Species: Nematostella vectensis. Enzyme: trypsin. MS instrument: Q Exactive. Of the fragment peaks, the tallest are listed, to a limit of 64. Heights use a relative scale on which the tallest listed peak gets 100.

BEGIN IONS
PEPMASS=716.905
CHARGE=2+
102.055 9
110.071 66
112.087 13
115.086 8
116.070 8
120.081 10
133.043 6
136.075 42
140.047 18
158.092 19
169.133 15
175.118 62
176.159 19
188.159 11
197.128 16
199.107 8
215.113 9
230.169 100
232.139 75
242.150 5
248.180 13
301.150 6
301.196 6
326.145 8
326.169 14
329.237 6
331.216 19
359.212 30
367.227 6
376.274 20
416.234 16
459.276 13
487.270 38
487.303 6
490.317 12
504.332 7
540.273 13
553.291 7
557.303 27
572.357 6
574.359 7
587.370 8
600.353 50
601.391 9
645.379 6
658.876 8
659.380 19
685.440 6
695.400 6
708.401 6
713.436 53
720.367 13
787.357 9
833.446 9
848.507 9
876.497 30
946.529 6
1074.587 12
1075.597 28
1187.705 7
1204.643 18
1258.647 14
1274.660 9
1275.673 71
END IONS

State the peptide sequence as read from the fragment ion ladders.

The precursor is at m/z 716.905, its charge is 2+, and its neutral mass is 1431.795 Da.

y ions, from the C-terminus, starting at water plus a proton (19.018):
y1 175.118: +156.100 = R
y2 232.139: +57.021 = G
y ion 557.303: +325.164 = a stretch that the mass alone does not identify
y ion 720.367: +163.064 = Y
y ion 833.446: +113.079 = L/I
y ion 946.529: +113.083 = L/I
y ion 1074.587: +128.058 = a gap that may be Q, or A + G (this step gives no order)
Delta (MH+ - last y): 358.22 = E with the terminal +229.16

b ions: N-terminus first, starting mass one proton (1.007):
b1 359.212: +358.205 = E with the terminal +229.16
b2 416.234: +57.022 = G
b3 487.270: +71.036 = A
b4 600.353: +113.083 = L/I
b5 713.436: +113.083 = L/I
b6 876.497: +163.061 = Y

These singly charged ions give only part of the sequence: [TMT6plex]-EGALLY[325.164 Da]GR. L is written for L/I.

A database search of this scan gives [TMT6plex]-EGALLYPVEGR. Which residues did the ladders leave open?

325.164 Da is PVE, whose residues add up to 325.164.
Total: 1431.792 Da calculated, 1431.795 Da from the precursor.

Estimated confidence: confident
Peaks accounted for:
* 230.17 = tag ion
* 232.14 = y2
* 175.12 = y1
* 713.44 = b5
* 600.35 = b4
* 136.08 = imm Y
* 487.27 = b3
* 359.21 = b1
* 876.50 = b6
* 557.30 = y5
* 331.22 = a1
* 158.09 = y1-NH3
* 197.13 = int(PV)
* 416.23 = b2
* 169.13 = int(PV-CO)
* 326.17 = int(PVE)
* 459.28 = a3
* 540.27 = y5-NH3
* 112.09 = imm R-NH3
* 720.37 = y6
* 1074.59 = y10
* 215.11 = y2-NH3
* 833.45 = y7
* 102.06 = imm E
* 848.51 = a6
* 572.36 = a4
* 946.53 = y8
* 685.44 = a5
* 242.15 = int(GAL)